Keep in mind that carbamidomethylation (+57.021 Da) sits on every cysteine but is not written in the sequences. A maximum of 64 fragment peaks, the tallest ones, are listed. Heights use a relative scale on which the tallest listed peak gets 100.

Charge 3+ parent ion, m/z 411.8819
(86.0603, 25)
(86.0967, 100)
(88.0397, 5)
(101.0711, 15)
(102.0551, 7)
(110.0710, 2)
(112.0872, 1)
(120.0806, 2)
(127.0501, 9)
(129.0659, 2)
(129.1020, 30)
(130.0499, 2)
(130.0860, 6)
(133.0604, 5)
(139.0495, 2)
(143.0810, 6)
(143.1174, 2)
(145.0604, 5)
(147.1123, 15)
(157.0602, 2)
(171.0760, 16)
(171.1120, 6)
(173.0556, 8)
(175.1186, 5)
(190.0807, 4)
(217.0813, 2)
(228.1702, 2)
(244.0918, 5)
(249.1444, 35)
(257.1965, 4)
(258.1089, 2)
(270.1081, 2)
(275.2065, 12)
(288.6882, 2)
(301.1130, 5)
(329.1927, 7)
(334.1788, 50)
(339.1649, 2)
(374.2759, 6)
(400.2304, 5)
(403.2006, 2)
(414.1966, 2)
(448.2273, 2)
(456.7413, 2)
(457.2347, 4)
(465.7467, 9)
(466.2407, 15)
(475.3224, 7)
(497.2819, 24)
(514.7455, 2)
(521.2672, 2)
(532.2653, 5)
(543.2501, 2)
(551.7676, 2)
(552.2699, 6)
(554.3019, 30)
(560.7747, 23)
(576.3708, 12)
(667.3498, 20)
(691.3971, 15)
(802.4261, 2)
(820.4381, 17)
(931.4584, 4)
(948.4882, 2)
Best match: IGDQEDTTVKK (99%)
Modified residues: none; Molecular formula: C51H88N14O21; Protein: Deoxyribonuclease gamma (DNASE1L3, Q13609); Residues: 217-227
Peak annotations:
ion	m/z
Imm-L/I	86.0967
Imm-D	88.0397
Imm-Q	101.0711
Imm-E	102.0551
y1-H2O	129.1020
y1-NH3	130.0860
a2	143.1174
GD-CO internal	145.0604
y1	147.1123
b2	171.1120
GD internal	173.0556
DT internal	217.0813
VK internal	228.1702
DQ internal	244.0918
y2-H2O	257.1965
QE internal	258.1089
y2	275.2065
y5++	288.6882
GDQ internal	301.1130
y3	374.2759
b4	414.1966
y8-H2O++	465.7467
y8-NH3++	466.2407
y4	475.3224
y9++	532.2653
y10-H2O++	551.7676
y10++	560.7747
y5	576.3708
y6	691.3971
y7-H2O	802.4261
y7	820.4381
y8	948.4882

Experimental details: Biological source: Homo sapiens. Sample conditions: material: lung tissue; clinical group: lung adenocarcinoma tumor; method: nanoLC-MS/MS, Q Exactive Plus, data-dependent, label-free. Acquired with HCD fragmentation.